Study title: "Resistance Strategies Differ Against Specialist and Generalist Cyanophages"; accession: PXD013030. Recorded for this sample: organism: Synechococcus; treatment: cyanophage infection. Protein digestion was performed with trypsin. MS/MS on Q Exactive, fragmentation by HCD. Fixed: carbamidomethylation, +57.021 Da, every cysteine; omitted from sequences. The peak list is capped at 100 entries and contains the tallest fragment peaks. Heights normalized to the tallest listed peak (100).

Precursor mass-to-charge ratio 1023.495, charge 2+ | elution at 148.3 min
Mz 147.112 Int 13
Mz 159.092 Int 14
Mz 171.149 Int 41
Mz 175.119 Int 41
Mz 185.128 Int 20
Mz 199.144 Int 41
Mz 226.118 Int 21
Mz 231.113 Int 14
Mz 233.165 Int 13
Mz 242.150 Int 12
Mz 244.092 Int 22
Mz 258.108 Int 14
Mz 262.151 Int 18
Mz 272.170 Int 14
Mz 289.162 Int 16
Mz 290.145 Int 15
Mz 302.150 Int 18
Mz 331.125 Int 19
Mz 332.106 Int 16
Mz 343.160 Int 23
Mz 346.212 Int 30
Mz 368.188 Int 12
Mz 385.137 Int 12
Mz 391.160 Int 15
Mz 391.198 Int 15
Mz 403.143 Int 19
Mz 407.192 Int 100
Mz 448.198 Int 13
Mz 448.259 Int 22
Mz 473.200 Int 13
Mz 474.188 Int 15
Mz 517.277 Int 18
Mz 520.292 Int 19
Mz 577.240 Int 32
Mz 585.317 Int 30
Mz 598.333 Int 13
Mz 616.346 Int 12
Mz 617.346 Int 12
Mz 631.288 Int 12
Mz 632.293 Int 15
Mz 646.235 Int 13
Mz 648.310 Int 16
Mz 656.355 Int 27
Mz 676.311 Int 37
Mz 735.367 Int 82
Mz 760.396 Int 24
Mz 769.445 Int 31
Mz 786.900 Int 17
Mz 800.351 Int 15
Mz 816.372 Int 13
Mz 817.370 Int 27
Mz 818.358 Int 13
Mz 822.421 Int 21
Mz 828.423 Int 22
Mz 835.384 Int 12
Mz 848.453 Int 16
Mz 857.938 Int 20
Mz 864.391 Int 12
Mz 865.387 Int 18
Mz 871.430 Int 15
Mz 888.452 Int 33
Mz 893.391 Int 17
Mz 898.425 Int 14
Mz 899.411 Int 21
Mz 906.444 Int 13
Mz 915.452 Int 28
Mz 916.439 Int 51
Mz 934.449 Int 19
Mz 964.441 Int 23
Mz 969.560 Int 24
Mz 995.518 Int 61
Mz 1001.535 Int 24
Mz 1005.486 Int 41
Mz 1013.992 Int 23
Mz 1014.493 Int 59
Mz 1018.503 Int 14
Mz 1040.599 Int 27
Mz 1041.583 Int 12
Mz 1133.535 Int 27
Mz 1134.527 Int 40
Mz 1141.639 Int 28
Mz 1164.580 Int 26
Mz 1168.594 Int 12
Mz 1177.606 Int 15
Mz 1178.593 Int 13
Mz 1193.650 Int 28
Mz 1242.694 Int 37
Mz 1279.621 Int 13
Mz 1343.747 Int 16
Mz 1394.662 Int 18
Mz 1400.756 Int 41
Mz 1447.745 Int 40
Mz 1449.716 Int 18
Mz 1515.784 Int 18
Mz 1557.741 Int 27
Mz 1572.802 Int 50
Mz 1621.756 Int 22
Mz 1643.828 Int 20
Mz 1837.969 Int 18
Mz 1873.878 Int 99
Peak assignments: 147.11 y1, 448.26 y4, 585.32 y5, 656.36 y6, 769.45 y7, 969.56 y9, 1040.60 y10, 1141.64 y11, 1242.69 y12, 1343.75 y13, 1400.76 y14, 1515.78 y15, 1572.80 y16, 786.90 y16++, 1643.83 y17, 822.42 y17++, 857.94 y18++, 915.45 y19++, 332.11 b3, 403.14 b4, 474.19 b5, 646.24 b7, 835.38 b18++, 906.44 y19-H2O++, 964.44 y20-NH3++, 385.14 b4-H2O, 1014.49 prec-H2O++, 244.09 int. AGD, 258.11 int. DAA, 331.13 int. GDGT
Interpretation: TN[Deamidated]DAAGDGTTTATVLAHAMVK
How sure: 98%
Also possible: -
Matched intensity: 29%; Residues whose order the peaks leave open: T1-N2, T13-V14, M19-V20